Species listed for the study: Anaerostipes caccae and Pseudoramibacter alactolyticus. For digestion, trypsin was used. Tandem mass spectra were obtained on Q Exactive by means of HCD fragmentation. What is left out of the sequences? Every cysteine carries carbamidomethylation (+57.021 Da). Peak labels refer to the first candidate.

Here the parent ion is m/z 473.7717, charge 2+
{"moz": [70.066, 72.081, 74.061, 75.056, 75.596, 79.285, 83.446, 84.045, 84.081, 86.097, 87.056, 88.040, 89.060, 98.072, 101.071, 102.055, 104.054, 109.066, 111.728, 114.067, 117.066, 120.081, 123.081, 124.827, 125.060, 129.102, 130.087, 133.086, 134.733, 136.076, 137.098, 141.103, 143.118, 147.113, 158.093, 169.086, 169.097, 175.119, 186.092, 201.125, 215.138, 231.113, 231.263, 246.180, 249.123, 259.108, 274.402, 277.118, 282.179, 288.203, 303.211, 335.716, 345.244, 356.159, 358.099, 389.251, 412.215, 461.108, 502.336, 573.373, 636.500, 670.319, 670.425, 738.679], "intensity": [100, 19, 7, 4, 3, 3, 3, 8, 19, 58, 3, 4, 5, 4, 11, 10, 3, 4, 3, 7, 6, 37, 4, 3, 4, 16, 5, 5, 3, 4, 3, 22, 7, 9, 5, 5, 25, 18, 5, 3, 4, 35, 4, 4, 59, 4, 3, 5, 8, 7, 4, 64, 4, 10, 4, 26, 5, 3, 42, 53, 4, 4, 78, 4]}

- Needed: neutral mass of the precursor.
  945.529 Da [(m/z − 1.00728) × 2].

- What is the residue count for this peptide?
  A total of 8 residues.

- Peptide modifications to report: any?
  No modification to report.

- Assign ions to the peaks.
  70.066 = imm P, 74.061 = imm T, 84.045 = imm E-H2O, 86.097 = imm L/I, 102.055 = a1, 120.081 = imm F, 141.103 = internal PA-CO, 158.093 = y1-NH3, 169.097 = internal PA, 175.119 = y1, 215.138 = internal LT, 249.123 = a2, 259.108 = b2-H2O, 277.118 = b2, 282.179 = internal PAL, 288.203 = y2, 335.716 = y6²⁺, 356.159 = b3-H2O, 389.251 = y3, 502.336 = y4, 573.373 = y5, 670.425 = y6

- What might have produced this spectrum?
  EFPALTLR
Conf.: very high

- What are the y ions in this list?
  y1, y2, y3, y4, y5 and y6.

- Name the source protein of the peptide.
  Thymidylate synthase (thyA, B0M929, Anaerostipes caccae), residues 54 to 61.

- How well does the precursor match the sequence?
  The calculated m/z equals 473.7715; accordingly, the error equals +0.5 ppm.